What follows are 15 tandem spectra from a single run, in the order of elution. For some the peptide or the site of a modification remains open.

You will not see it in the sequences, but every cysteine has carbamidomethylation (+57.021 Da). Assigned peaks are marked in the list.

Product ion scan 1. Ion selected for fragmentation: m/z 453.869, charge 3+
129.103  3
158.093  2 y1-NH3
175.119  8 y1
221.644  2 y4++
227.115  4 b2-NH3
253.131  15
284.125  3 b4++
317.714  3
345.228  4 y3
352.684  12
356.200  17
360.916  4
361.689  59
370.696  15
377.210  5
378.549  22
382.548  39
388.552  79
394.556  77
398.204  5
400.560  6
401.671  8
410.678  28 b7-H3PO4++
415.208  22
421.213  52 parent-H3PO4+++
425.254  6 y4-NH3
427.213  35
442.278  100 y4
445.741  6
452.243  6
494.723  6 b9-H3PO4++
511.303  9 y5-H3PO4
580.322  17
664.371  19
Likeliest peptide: SRS(ph)RPSS(ph)PAVR (65%); alternatively S(ph)RSRPSS(ph)PAVR (20%); alternatively SRSRPS(ph)S(ph)PAVR (5%)

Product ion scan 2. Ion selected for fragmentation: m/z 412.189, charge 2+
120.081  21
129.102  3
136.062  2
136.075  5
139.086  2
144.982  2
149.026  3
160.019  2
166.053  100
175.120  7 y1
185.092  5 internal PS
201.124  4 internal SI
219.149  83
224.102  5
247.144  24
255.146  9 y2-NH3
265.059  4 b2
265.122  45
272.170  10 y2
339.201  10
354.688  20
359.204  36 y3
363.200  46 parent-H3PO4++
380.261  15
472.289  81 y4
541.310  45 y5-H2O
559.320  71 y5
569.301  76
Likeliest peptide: S(ph)PSISPR (85%); alternatively S(ph)PSLSPR (10%)

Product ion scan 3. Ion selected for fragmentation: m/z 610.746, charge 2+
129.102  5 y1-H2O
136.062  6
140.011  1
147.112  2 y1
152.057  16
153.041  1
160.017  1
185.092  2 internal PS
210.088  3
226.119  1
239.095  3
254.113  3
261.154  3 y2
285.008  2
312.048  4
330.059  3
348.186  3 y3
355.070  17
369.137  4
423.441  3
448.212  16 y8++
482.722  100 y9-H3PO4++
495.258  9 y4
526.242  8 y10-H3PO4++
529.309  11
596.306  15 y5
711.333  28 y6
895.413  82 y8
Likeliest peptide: ASS(ph)PSDTFSNK (95%)

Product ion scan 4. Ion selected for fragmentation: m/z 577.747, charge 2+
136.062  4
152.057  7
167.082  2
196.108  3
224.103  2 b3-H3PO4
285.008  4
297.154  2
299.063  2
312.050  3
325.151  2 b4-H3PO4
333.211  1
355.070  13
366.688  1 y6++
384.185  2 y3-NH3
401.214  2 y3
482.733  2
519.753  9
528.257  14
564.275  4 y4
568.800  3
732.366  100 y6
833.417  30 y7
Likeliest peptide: GS(ph)PTPAYPER (90%)

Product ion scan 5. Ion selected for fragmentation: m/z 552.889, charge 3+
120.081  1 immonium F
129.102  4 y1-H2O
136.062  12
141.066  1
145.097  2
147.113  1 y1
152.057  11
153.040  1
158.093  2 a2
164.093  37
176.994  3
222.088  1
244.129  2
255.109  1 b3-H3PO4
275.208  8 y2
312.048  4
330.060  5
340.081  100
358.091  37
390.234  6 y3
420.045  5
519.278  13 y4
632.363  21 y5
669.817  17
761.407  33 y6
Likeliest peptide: NAS(ph)TS(ph)FQELEDKK (60%); alternatively NAS(ph)T(ph)SFQELEDKK (25%); alternatively NAST(ph)S(ph)FQELEDKK (10%)

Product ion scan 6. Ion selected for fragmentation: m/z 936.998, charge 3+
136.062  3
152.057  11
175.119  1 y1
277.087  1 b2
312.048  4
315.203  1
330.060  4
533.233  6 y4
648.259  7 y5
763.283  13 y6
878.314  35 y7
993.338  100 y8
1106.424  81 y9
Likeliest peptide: M(ox)ES(ph)EAGADDSAEEGDLLDDDDNEDR (55%); alternatively M(ox)ESEAGADDS(ph)AEEGDLLDDDDNEDR (35%)

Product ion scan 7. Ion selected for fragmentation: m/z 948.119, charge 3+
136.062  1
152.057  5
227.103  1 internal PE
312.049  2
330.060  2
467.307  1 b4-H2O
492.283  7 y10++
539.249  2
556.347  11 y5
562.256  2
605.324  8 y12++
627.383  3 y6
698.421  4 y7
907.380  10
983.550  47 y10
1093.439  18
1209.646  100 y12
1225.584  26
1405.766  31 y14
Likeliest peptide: RKTVS(ph)FS(ph)AAEEAPVPEPSTAAPLQAK (20%); alternatively RKT(ph)VS(ph)FSAAEEAPVPEPSTAAPLQAK (20%); alternatively RKT(ph)VSFS(ph)AAEEAPVPEPSTAAPLQAK (20%)

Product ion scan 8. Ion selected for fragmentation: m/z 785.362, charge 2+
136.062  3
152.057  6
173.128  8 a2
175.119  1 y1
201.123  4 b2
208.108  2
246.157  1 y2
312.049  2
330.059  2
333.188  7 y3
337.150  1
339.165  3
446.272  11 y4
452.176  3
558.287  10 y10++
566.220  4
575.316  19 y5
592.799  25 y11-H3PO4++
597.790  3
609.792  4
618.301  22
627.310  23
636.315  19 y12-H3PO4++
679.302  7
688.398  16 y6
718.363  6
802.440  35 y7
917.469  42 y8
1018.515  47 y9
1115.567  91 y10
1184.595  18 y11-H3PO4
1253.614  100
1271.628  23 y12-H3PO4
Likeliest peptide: SLSS(ph)PTDNLELSAR (99%)

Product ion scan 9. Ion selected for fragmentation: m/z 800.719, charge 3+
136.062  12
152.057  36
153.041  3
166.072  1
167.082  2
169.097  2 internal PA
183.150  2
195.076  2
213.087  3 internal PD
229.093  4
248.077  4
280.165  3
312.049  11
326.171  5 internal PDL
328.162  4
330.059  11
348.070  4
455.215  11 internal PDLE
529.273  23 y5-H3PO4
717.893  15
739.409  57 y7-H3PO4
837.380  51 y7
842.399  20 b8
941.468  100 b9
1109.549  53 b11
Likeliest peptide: KDNSQTPAVPAPDLEPIPS(ph)TSR (25%); alternatively KDNSQTPAVPAPDLEPIPSTS(ph)R (20%); alternatively KDNSQTPAVPAPDLEPIPST(ph)SR (10%)

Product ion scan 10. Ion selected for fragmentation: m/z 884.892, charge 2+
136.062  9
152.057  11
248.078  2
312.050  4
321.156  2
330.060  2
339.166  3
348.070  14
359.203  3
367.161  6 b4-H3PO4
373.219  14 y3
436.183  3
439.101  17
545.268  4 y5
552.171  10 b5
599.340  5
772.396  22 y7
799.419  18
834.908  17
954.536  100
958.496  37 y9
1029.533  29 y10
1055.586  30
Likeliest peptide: (pyro)-QSS(ph)VSSTASVNLGDPTR (35%); alternatively (pyro)-QSSVS(ph)STASVNLGDPTR (25%); alternatively (pyro)-QS(ph)SVSSTASVNLGDPTR (25%)

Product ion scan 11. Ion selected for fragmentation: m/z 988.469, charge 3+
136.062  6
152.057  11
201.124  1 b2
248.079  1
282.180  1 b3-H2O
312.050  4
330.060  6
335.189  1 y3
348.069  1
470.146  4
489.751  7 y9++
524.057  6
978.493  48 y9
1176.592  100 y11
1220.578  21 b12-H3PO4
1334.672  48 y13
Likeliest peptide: LSVGSVS(ph)SRPST(ph)PTLGTPTPQTMSVSTK (15%); alternatively LSVGSVSS(ph)RPST(ph)PTLGTPTPQTMSVSTK (10%); alternatively LSVGSVSSRPS(ph)T(ph)PTLGTPTPQTMSVSTK (10%); alternatively LSVGSVS(ph)SRPS(ph)TPTLGTPTPQTMSVSTK (10%)

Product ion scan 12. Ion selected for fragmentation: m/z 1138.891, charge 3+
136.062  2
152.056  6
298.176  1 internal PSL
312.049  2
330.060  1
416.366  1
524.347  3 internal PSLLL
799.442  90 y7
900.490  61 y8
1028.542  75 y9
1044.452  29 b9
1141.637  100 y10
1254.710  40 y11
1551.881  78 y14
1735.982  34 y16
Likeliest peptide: VDS(ph)PSHELVTSSLCSPSPSLLLQTPQAQSLR (65%); alternatively VDSPS(ph)HELVTSSLCSPSPSLLLQTPQAQSLR (20%)

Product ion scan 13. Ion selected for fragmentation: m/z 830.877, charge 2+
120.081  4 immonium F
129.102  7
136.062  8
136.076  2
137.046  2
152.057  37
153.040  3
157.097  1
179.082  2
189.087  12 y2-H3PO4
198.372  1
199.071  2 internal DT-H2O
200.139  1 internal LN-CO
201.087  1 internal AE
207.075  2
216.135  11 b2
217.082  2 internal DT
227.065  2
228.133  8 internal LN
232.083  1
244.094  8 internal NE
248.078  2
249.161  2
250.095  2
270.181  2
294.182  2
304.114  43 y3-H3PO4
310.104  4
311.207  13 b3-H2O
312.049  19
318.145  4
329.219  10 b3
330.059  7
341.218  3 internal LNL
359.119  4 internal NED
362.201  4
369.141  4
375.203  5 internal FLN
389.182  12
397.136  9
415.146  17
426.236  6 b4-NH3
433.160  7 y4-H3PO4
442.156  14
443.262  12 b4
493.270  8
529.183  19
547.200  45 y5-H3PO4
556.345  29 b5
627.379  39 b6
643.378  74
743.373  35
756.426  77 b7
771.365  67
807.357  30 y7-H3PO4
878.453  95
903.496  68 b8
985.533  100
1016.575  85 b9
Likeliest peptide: SKLNLAEFLNEDTS(ph) (60%); alternatively SKLNLAEFLNEDT(ph)S (40%)

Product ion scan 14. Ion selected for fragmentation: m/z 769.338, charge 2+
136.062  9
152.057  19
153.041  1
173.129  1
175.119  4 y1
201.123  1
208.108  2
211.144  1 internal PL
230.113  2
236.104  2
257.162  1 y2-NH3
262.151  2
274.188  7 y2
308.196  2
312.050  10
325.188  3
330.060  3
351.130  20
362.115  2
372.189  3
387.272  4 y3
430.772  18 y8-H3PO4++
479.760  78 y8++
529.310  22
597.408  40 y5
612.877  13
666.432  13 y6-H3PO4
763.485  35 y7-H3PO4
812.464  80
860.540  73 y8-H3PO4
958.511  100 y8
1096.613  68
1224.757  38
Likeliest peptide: (ac)-ASS(ph)PDPPS(ph)PLLVR (60%); alternatively (ac)-AS(ph)SPDPPS(ph)PLLVR (40%)

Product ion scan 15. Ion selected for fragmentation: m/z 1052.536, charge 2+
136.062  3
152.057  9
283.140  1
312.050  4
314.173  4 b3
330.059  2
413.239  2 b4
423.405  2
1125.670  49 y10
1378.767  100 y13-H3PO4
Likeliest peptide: EALVSQPSS(ph)PGLLQSLLER (50%); alternatively EALVSQPS(ph)SPGLLQSLLER (10%)

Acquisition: The sample was obtained from Mus musculus. The study asks how beta3-integrin on mural cells (pericytes) controls paracrine crosstalk with tumor cells. Phosphoproteomes were compared between wild-type and beta3-integrin-null pericytes, and between B16F0 melanoma cells treated for 24 hours with conditioned medium from wild-type or beta3-integrin-null pericytes. Lysis in 8 M urea, dilution to 2 M with HEPES, trypsin digestion, Oasis-HLB desalting, TiO2 phosphopeptide enrichment; LC-MS/MS on Q Exactive Plus. Recorded for this sample: extract: TiO2 phosphopeptide enrichment. For digestion, trypsin was used. Tandem mass spectra were obtained on Q Exactive Plus.